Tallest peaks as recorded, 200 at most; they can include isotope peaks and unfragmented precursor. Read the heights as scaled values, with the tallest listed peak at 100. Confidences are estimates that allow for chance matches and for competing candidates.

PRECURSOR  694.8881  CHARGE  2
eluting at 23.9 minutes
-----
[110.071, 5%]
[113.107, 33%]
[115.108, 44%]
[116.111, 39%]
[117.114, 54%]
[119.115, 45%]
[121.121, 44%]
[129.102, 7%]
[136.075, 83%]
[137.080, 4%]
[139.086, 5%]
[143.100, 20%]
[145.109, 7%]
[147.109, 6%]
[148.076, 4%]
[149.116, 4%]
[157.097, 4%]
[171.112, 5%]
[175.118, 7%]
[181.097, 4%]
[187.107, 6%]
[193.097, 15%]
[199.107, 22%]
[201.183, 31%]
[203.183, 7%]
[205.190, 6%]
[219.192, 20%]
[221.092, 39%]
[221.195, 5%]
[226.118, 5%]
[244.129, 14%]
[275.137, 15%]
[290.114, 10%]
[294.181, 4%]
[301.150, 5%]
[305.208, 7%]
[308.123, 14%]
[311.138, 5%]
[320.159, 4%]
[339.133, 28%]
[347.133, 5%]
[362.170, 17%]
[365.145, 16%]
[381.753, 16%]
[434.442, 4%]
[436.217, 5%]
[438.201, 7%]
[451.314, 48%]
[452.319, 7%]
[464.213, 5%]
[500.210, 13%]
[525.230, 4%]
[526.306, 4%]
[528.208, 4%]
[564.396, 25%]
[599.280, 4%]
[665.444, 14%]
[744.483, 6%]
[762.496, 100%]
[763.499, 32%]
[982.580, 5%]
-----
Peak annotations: 451.314 (y(1)), 564.396 (y(2)), 665.444 (y(3)), 762.496 (y(4)), 982.580 (y(6)), 221.092 (b(2)), 320.159 (b(3)), 464.213 (b(5)), 744.483 (y(4)-H2O), 526.306 (y(7)-H2O 2+), 193.097 (a(2)), 436.217 (a(5)), 129.102 (internal-GV-CO), 157.097 (internal-GV), 171.112 (internal-PT-CO), 181.097 (internal-PT-H2O), 187.107 (internal-VS), 199.107 (internal-PT), 226.118 (internal-GVS-H2O), 244.129 (internal-GVS), 290.114 (internal-SGY-H2O), 301.150 (internal-GVSG), 308.123 (internal-SGY), 362.170 (internal-YPT), 136.075 (Y immonium), 305.208 (intact tag), 113.107 (tag reporter), 115.108 (tag reporter), 116.111 (tag reporter), 117.114 (tag reporter), 119.115 (tag reporter), 121.121 (tag reporter), 137.080 (Y immonium isotope), 452.319 (y(1) isotope), 763.499 (y(4) isotope)
Proposed sequence: YGVSGYPTLK[iTRAQ8plex]
Assignment confidence: 0.99
Molecular formula: C58[13C]7H101N14[15N]O18 | Calculated monoisotopic mass: 1387.7654 Da | Precursor error: -2.7 ppm | Stretches of unproven order: Y1-G2

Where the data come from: Digestion: trypsin. Acquisition was done on Q Exactive.